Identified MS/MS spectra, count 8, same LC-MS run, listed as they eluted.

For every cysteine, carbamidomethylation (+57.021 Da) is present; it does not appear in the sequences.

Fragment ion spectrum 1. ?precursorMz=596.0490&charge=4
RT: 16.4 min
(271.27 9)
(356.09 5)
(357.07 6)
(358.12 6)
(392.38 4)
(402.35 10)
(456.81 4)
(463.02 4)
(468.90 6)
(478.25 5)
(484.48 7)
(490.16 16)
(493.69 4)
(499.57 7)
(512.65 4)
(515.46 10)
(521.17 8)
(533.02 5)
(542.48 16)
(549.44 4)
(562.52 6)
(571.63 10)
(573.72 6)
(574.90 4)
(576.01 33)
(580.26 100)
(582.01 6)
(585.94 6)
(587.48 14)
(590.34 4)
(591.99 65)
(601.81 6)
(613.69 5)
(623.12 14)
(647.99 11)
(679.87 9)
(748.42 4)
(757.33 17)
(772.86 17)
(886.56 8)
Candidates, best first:
  LRRDLEEANM[+15.9949]NHENQLGGLR: 99%
Matched peaks:
  271.27 b4++ or y2-NH3
  392.38 b6++
  402.35 y4
  456.81 b7++
  515.46 y5
  542.48 b13+++
  549.44 b9++
  580.26 b14+++
  591.99 prec-H2O++++
  623.12 b10++
  679.87 b11++ or b17+++
  748.42 b12++
  757.33 y7
  886.56 y8

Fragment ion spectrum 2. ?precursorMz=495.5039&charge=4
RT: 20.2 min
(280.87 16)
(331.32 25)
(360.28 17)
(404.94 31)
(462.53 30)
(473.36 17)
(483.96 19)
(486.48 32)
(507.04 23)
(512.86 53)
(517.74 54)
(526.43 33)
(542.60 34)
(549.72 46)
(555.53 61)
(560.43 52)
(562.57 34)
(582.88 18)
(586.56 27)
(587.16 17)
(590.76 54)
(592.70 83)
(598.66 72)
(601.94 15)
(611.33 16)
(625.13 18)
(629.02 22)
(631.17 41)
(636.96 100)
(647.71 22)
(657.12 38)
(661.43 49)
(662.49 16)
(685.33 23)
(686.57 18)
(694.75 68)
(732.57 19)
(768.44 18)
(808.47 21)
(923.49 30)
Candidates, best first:
  ADEQSRQLQDFTSLKGR: 99%
Matched peaks:
  280.87 y5++
  331.32 y6++
  360.28 y3
  404.94 y7++
  462.53 y8++
  473.36 y4
  483.96 y12+++
  512.86 y13+++
  526.43 y9++
  555.53 y14+++
  560.43 y5
  582.88 y10++
  586.56 b10++
  598.66 y15+++
  636.96 y16+++
  661.43 y6
  662.49 y6 13C
  768.44 y13++
  808.47 y7
  923.49 y8

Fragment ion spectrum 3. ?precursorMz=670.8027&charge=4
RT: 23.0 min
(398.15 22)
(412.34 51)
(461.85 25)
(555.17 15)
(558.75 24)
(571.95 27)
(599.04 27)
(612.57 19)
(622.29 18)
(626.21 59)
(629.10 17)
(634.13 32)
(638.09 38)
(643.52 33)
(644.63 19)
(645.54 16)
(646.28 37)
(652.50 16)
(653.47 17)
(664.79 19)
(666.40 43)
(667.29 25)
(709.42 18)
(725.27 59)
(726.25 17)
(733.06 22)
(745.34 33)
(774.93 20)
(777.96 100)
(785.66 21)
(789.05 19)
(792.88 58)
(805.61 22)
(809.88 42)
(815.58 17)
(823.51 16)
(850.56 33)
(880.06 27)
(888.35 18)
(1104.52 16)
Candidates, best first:
  HGQFESHVYSFEKDTYVACYGR: 90%
Matched peaks:
  412.34 b7++
  461.85 b8++
  555.17 y4
  599.04 b5
  626.21 y5
  666.40 prec-H2O++++
  709.42 b18+++
  725.27 y6
  726.25 y6 13C
  789.05 b13++
  880.06 y14++
  888.35 y7
  1104.52 y9

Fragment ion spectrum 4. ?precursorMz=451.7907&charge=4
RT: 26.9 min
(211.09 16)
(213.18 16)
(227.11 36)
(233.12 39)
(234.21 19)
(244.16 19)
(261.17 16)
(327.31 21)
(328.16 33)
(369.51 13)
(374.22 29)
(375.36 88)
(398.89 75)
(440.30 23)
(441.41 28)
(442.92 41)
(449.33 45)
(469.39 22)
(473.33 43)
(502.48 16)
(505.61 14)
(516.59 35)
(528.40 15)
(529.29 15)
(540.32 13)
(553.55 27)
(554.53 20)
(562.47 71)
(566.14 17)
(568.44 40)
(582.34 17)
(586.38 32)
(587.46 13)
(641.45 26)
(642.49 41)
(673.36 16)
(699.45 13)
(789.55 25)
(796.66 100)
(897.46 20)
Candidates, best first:
  VLGKGLLPETPLIVKAR: 99%
Matched peaks:
  213.18 b2
  374.22 y3
  375.36 y10+++
  398.89 y7++
  440.30 y8-H2O++
  449.33 y8++
  473.33 y4
  553.55 b11++ or y10-H2O++
  562.47 y10++
  568.44 b6 or y5-H2O
  586.38 y5
  587.46 y5 13C
  699.45 y6
  796.66 y15++ or y7
  897.46 y8

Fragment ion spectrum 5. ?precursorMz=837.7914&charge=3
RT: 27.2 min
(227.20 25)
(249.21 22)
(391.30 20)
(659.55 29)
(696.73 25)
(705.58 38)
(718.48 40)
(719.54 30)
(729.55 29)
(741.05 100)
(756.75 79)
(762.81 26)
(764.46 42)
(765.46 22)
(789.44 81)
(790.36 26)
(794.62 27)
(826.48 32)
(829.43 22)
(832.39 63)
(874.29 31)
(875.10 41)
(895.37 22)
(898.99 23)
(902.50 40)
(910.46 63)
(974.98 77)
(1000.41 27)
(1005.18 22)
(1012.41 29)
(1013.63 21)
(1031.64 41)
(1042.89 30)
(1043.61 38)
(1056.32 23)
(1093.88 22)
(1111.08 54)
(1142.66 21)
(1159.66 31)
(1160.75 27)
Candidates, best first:
  LIVTHEAPISSGFGAEIASTVQKR: 99%
Matched peaks:
  227.20 b2
  705.58 b14++
  718.48 y6
  729.55 y21+++
  741.05 b15++
  762.81 y22+++
  764.46 b7
  765.46 b7 13C
  789.44 y7
  790.36 y7 13C
  874.29 y17++
  902.50 y8
  910.46 y18++
  974.98 y19++
  1031.64 y9
  1042.89 y20++
  1093.88 y21++
  1142.66 y11-NH3
  1159.66 y11
  1160.75 y11 13C

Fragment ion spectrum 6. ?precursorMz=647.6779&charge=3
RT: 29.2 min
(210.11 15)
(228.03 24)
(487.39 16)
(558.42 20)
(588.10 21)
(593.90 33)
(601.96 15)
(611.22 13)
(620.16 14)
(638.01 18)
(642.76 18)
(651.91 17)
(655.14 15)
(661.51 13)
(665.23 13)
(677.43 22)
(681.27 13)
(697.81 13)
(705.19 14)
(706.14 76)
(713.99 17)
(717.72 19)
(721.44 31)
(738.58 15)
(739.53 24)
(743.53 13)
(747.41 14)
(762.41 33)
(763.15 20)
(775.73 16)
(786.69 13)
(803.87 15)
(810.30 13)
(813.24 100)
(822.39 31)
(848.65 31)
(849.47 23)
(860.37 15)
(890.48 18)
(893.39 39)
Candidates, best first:
  GSTATLGNFAKATYAALQR: 99%
Matched peaks:
  487.39 y4
  558.42 y5
  601.96 b13-H2O++
  677.43 y12++
  706.14 y13++
  721.44 y6
  762.41 y14++
  813.24 y15++
  822.39 y7
  848.65 y16++
  893.39 y8

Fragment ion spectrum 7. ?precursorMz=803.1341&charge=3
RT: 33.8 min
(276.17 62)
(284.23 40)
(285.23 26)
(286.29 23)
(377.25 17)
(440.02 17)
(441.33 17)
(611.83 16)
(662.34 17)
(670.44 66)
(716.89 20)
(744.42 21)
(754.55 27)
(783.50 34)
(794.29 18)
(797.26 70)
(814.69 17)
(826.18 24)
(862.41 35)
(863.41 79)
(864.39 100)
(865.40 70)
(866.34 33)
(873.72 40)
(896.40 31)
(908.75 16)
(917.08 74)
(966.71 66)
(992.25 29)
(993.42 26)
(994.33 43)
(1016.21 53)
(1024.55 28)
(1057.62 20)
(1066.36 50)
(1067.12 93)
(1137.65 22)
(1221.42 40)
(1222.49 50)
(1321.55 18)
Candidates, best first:
  FKTVVSYETSKLQILPLEAIK: 99%
Matched peaks:
  276.17 b2
  377.25 b3
  611.83 y16+++
  662.34 b6
  670.44 y6
  716.89 b19+++
  754.55 b20+++ or y20+++
  783.50 y7
  797.26 prec-H2O+++
  873.72 y15++
  896.40 y8
  917.08 y16++
  966.71 y17++
  1016.21 y18++
  1024.55 y9
  1057.62 y19-H2O++
  1137.65 y10

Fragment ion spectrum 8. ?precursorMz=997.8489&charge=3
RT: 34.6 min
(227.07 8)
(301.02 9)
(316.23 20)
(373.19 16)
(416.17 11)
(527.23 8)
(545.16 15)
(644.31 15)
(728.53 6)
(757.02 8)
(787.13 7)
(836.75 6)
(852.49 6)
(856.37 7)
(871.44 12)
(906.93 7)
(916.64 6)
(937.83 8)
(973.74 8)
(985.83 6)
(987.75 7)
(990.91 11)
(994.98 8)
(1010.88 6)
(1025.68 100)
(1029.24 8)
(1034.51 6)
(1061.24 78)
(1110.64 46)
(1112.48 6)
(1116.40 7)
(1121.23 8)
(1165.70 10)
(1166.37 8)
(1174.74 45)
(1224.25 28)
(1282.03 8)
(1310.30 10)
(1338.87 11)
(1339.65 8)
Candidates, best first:
  [+42.0106]-SDAGGDVQVAPAAVAQGPMDKEGALRAVLR: 90%
Matched peaks:
  227.07 b2-H2O
  316.23 b3
  373.19 b4
  527.23 b6-H2O
  545.16 b6
  644.31 b7
  728.53 y13++
  757.02 y14++
  871.44 b9
  916.64 y28+++
  1025.68 y20++
  1061.24 y21++
  1110.64 y22++ or b12
  1165.70 y23-H2O++
  1174.74 y23++
  1224.25 y24++
  1282.03 y25++
  1310.30 y26++
  1338.87 y27++

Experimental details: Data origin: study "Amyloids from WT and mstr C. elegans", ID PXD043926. The sample analysed here came from Caenorhabditis elegans. The study profiles the amyloid proteome of Caenorhabditis elegans, comparing wild-type (N2) worms with an mstr strain. Amyloids were enriched from young adult worms and analysed by bottom-up proteomics. Recorded for this sample: strain: N2; genotype: wild type; material: whole worms; time: young adult; extract: amyloid enrichment (water-recovered, NaCl-precipitated insoluble fraction). Protein digestion was performed with trypsin. Spectra were acquired by HCD fragmentation; the instrument was Orbitrap Fusion Lumos. Fragment masses are of low resolution, good to about 0.5 m/z.